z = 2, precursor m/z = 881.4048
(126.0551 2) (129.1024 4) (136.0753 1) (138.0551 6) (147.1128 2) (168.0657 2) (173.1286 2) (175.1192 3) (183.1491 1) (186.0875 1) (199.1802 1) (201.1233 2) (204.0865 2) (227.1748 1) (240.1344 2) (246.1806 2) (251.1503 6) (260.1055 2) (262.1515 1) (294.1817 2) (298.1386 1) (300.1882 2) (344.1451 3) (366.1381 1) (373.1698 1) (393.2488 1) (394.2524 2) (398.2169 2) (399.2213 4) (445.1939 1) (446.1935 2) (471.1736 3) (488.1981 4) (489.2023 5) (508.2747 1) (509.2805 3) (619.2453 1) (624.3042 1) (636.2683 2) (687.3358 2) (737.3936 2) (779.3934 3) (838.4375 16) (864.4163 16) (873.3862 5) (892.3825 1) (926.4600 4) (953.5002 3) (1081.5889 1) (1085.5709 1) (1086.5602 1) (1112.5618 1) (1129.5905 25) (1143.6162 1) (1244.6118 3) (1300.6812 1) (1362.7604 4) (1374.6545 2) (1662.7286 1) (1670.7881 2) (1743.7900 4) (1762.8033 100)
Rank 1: VC(cam)EEDSVFGFFNRR 90%
PTMs: carbamidomethylation on C2 | Calculated mass: 1760.7941 Da | Error: +0.6 ppm | Explained intensity: 15% | Backbone bonds with an ion: 6 of 13 | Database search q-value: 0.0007 | Protein's organism: Nematostella vectensis | Precursor neutral mass: 1760.795 Da
Fragment assignments: 175.1192 y(1), 260.1055 b(2), 687.3358 y(11)++, 779.3934 y(6)-NH3, 926.4600 y(7)-NH3, 1112.5618 y(9)-NH3, 1129.5905 y(9), 1244.6118 y(10), 1662.7286 y(13)

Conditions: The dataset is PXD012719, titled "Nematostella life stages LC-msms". This sample is of Nematostella vectensis origin. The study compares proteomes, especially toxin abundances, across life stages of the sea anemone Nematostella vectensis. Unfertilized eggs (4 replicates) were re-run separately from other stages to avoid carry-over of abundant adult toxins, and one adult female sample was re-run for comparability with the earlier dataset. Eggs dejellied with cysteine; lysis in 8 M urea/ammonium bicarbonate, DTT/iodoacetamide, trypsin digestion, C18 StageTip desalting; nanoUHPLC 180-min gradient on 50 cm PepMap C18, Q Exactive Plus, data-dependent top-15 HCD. Proteolysis: trypsin. The software merged each recognised isotope cluster into one peak at charge 1.